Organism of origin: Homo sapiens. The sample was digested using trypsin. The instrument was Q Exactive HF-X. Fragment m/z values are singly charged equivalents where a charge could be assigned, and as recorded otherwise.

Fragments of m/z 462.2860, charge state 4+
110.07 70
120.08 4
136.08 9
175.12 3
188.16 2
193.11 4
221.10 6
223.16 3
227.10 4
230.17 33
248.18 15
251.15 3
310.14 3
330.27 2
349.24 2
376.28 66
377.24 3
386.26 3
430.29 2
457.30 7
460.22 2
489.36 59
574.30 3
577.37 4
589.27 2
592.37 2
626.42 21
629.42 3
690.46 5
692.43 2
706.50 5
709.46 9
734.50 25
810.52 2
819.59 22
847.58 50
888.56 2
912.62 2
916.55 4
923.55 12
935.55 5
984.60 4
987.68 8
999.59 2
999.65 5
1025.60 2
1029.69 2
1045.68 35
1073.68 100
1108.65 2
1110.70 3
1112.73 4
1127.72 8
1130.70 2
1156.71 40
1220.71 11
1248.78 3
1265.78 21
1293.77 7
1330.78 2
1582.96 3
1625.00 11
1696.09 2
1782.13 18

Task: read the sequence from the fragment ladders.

The precursor appears at m/z 462.2860 with charge 4+; its neutral mass is 1845.115 Da.

From a start of water plus a proton (19.018), the y ions read from the C-terminal end:
y1 376.28: +357.26 = K(+229.16)
y2 489.36: +113.08 = L/I
y3 626.42: +137.06 = H
How far from the last y ion to MH+? 1219.70 = a stretch of undetermined residues

b series read N-terminus first; origin at a proton (1.007):
b1 377.24: +376.23 = F with the terminal +229.16
b2 734.50: +357.26 = K(+229.16)
b3 847.58: +113.08 = L/I
b5 1073.68: +226.10 = a gap, perhaps E + P
b6 1220.71: +147.03 = M(+15.99)
The gap from the last b ion to the whole peptide (MH+, less water) is 607.40, which corresponds to a stretch of undetermined residues

These steps get as far as [TMT6plex]-FK[TMT6plex]L{226.10}M[Oxidation]HLK[TMT6plex], leaving the gaps open. Each L may be isoleucine.

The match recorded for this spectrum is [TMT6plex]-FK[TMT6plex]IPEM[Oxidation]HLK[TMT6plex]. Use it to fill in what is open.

226.10: PE, 226.095 by calculation
Whole peptide: calculated 1845.115 Da, measured 1845.115.

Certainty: very strong
Explained peaks:
1073.68 b5
110.07 imm(H)
376.28 y1
489.36 y2
847.58 b3
1156.71 b6-CH4SO
1045.68 a5
230.17 whole tag
734.50 b2
819.59 a3
626.42 y3
1220.71 b6
709.46 y4-CH4SO
1293.77 b7-CH4SO
935.55 y6-CH4SO
706.50 a2
120.08 imm(F)
227.10 internal PE
223.16 internal HL-CO
251.15 internal HL
377.24 b1
349.24 a1